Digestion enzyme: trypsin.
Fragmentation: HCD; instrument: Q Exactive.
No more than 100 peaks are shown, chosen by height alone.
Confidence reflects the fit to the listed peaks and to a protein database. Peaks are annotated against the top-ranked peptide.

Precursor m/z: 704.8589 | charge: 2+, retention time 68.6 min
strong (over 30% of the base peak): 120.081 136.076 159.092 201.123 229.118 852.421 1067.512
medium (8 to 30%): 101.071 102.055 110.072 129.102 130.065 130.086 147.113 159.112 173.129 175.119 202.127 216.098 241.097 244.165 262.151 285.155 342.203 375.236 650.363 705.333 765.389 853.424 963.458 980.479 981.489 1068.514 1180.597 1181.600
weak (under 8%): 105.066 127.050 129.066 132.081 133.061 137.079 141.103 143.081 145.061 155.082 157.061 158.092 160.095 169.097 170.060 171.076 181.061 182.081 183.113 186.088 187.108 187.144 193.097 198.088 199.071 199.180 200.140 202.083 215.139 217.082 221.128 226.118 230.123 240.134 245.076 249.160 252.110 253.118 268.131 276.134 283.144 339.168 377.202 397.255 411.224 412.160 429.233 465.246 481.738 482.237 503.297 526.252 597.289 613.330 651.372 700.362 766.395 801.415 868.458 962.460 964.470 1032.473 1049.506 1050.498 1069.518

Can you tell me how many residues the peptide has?
The peptide is 12 residues long.

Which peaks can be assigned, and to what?
201.12 [a2]; 229.12 [b2]; 1067.51 [y9]; 120.08 [immonium F]; 852.42 [y7]; 1068.51 [y9 M+1]; 650.36 [y5]; 980.48 [y8]; 1180.60 [y10]; 853.42 [y7 M+1]; 175.12 [y1]; 262.15 [y2]; 101.07 [immonium Q]; 216.10 [int SQ]; 765.39 [y6]; 342.20 [b3]; 1181.60 [y10 M+1]; 375.24 [y3]; 981.49 [y8 M+1]; 202.13 [a2 M+1]; 963.46 [y8-NH3]; 503.30 [y4]; 651.37 [y5 M+1]; 964.47 [y8-NH3 M+1]; 1049.51 [y9-H2O]; 230.12 [b2 M+1]; 766.40 [y6 M+1]; 481.74 [y8-H2O++]; 1069.52 [y9 M+2]; 411.22 [b4-H2O]; 198.09 [int SQ-H2O]; 158.09 [y1-NH3]; 276.13 [int FQ]; 429.23 [b4]; 962.46 [y8-H2O]; 482.24 [y8-H2O++ M+1]

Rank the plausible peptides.
DILSQSDFQISR
Posterior probability: 0.99